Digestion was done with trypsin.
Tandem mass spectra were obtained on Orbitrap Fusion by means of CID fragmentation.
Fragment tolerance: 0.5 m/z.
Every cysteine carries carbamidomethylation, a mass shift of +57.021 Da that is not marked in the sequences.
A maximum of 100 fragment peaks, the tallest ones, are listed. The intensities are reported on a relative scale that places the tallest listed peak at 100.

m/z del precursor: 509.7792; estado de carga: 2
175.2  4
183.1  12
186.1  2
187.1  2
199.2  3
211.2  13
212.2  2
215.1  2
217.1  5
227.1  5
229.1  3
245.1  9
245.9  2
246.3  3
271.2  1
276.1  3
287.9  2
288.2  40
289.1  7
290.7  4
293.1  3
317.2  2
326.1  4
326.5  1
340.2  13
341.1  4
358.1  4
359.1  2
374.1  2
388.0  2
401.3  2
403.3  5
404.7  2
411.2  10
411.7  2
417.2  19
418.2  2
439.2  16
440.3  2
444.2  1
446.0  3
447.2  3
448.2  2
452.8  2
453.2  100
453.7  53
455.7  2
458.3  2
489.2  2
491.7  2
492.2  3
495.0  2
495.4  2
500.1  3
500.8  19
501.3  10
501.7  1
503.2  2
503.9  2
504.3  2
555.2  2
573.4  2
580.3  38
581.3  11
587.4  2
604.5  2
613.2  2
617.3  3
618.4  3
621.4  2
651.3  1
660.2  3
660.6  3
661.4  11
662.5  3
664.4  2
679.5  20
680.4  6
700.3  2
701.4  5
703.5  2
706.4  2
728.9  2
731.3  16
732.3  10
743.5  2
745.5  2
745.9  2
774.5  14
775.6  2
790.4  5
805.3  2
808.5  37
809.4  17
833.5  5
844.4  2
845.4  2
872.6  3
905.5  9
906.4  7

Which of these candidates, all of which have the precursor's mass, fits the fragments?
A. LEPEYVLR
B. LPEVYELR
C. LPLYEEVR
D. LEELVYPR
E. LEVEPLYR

Which one? B, LPEVYELR.

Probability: 99%
Fragment assignments: 453.2 y7++ | 288.2 y2+ | 580.3 y4+ | 808.5 y6+ | 679.5 y5+ | 500.8 precursor-H2O++ | 417.2 y3+ | 809.4 y6+ isotope | 439.2 b4+ | 731.3 b6+ | 340.2 b3+ | 211.2 b2+ | 183.1 a2+ | 661.4 y5-H2O+ | 581.3 y4+ isotope | 905.5 y7+ | 680.4 y5+ isotope | 790.4 y6-H2O+ | 175.2 y1+ | 440.3 b4+ isotope | 844.4 b7+ | 418.2 y3+ isotope